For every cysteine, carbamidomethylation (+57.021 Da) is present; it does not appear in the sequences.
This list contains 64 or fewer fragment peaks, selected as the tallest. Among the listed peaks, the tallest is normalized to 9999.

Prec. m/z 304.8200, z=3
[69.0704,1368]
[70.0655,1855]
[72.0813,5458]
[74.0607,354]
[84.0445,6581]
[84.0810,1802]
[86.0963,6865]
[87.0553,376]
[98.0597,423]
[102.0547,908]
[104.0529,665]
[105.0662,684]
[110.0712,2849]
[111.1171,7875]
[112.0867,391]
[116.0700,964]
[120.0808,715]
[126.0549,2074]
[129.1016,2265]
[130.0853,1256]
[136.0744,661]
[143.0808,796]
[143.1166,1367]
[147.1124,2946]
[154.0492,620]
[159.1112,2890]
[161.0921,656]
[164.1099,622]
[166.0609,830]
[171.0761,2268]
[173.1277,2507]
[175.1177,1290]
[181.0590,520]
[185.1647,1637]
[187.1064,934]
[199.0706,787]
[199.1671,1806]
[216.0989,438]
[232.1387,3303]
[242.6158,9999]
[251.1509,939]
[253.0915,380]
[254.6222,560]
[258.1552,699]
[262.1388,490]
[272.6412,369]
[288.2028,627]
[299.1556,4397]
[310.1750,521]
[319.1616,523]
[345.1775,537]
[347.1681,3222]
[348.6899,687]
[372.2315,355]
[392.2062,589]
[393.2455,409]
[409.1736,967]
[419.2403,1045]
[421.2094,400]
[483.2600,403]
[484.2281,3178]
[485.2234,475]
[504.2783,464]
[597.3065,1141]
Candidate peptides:
1) ESVIHDGR - 90%
Calculated monoisotopic mass: 911.4461 Da; Intensity explained: 54%; Bonds covered: 7 of 7; Organism: Saccharomyces cerevisiae
Ion assignments:
[69.0704,1368] "?"
[70.0655,1855] "?"
[72.0813,5458] "imm. V"
[74.0607,354] "?"
[84.0445,6581] "imm. E-H2O"
[84.0810,1802] "?"
[86.0963,6865] "imm. L/I"
[87.0553,376] "?"
[98.0597,423] "?"
[102.0547,908] "a1"
[104.0529,665] "?"
[105.0662,684] "?"
[110.0712,2849] "imm. H"
[111.1171,7875] "?"
[112.0867,391] "imm. R-NH3"
[116.0700,964] "?"
[120.0808,715] "?"
[126.0549,2074] "?"
[129.1016,2265] "?"
[130.0853,1256] "?"
[136.0744,661] "?"
[143.0808,796] "?"
[143.1166,1367] "?"
[147.1124,2946] "?"
[154.0492,620] "?"
[159.1112,2890] "int(SV-CO)"
[161.0921,656] "?"
[164.1099,622] "?"
[166.0609,830] "?"
[171.0761,2268] "?"
[173.1277,2507] "?"
[175.1177,1290] "y1"
[181.0590,520] "?"
[185.1647,1637] "?"
[187.1064,934] "int(SV)"
[199.0706,787] "b2-H2O"
[199.1671,1806] "?"
[216.0989,438] "?"
[232.1387,3303] "y2"
[242.6158,9999] "y4++"
[251.1509,939] "int(IH)"
[253.0915,380] "int(HD)"
[254.6222,560] "?"
[258.1552,699] "?"
[262.1388,490] "?"
[272.6412,369] "?"
[288.2028,627] "?"
[299.1556,4397] "y5++"
[310.1750,521] "?"
[319.1616,523] "?"
[345.1775,537] "?"
[347.1681,3222] "y3"
[348.6899,687] "y6++"
[372.2315,355] "?"
[392.2062,589] "y7++"
[393.2455,409] "?"
[409.1736,967] "?"
[419.2403,1045] "?"
[421.2094,400] "?"
[483.2600,403] "?"
[484.2281,3178] "y4"
[485.2234,475] "?"
[504.2783,464] "?"
[597.3065,1141] "y5"

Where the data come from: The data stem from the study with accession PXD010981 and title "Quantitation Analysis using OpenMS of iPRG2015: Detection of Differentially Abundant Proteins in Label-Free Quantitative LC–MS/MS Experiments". Sample organism: Saccharomyces cerevisiae. Experimental condition: strain: S288c (ATCC 204508); material: tryptic digest of whole cells with spiked-in protein digests; spike-in mixture: sample 1. Peptides were produced with trypsin as the protease. Data were collected with HCD fragmentation on Q Exactive.